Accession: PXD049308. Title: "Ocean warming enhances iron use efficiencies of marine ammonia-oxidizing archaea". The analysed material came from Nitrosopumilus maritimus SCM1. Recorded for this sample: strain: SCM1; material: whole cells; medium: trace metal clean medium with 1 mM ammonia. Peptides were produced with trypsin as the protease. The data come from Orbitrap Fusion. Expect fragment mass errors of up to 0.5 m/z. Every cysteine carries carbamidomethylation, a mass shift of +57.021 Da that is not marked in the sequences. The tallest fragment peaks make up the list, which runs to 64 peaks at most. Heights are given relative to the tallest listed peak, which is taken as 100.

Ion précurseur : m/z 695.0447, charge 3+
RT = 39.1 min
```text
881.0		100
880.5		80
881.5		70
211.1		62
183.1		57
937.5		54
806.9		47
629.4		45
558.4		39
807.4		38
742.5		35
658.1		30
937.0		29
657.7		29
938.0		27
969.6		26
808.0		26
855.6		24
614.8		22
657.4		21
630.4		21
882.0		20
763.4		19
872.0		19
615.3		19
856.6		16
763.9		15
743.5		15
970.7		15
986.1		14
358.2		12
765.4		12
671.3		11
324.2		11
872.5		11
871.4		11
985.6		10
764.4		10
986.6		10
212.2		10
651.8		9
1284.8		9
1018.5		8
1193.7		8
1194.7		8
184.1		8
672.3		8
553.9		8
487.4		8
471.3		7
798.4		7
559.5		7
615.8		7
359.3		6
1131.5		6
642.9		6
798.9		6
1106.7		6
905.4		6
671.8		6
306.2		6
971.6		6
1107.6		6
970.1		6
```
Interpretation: LPIFSGSGMSHNLLAAQIAR
Conf.: confident, 99%
Other possibilities: none
Formula: C92H151N27O26S; Calculated monoisotopic mass: 2082.1044 Da; Error: +3.8 ppm; Explained intensity: 53%; Protein's organism: Nitrosopumilus maritimus; Precursor neutral mass: 2082.112 Da
Peak annotations: 487.4 (y4) | 629.4 (y6 +AA) | 742.5 (y7 +L) | 855.6 (y8 +L) | 969.6 (y9 +N) | 1106.7 (y10 +H) | 553.9 (y10^2) | 1193.7 (y11 +S) | 806.9 (y16^2) | 880.5 (y17^2 +F) | 937.0 (y18^2 +I) | 985.6 (y19^2 +P) | 657.7 (y19^3) | 211.1 (b2 +LP) | 324.2 (b3 +I) | 471.3 (b4 +F) | 615.3 (b6 +SG) | 614.8 (b12^2) | 671.3 (b13^2 +L) | 798.9 (b16^2 +LAA) | 871.4 (y17-18^2) | 306.2 (b3-18) | 872.5 (b9-18) | 183.1 (a2) | 558.4 (y5 or b5) | 763.4 (y15^2 or b15^2) | 630.4 (y6 13C) | 743.5 (y7 13C) | 856.6 (y8 13C)